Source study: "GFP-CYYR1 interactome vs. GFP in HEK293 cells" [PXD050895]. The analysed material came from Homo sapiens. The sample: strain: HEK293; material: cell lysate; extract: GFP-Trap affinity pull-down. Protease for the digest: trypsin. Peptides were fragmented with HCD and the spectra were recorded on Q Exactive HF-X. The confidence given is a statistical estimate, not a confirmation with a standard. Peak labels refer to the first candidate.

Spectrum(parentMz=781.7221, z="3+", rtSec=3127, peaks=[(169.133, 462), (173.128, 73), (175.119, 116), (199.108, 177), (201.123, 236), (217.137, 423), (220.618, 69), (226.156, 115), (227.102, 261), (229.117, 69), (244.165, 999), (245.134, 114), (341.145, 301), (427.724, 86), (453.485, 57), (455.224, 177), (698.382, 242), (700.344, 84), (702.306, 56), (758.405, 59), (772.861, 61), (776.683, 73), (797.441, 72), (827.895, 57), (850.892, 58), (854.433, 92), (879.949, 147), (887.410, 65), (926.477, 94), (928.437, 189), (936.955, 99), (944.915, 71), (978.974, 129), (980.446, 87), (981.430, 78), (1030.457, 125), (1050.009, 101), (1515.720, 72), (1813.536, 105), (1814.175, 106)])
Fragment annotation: 199.108 [int PT] | 201.123 [int VE-CO] | 217.137 [a2] | 226.156 [y2-H2O] | 227.102 [int PE] | 229.117 [int VE] | 244.165 [y2] | 245.134 [b2] | 341.145 [int PEN] | 455.224 [int PNKD] | 698.382 [y6] | 700.344 [y19^3+] | 702.306 [int PENPTY] | 797.441 [y7] | 879.949 [y16^2+] | 926.477 [y8] | 928.437 [b8-H2O] | 936.955 [y17^2+] | 1050.009 [y19^2+]
Rank 1: LMPENPTYAETAVEVPNKDPK
Assignment confidence: 90%
Modified residues: none | Monoisotopic mass: 2342.1464 Da | Error: -0.8 ppm | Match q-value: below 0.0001 | Species: Homo sapiens | Observed mass: 2342.144 Da | Order not shown by the fragments: L1-M2, P3-E4, P6-V13, P16-D19, P20-K21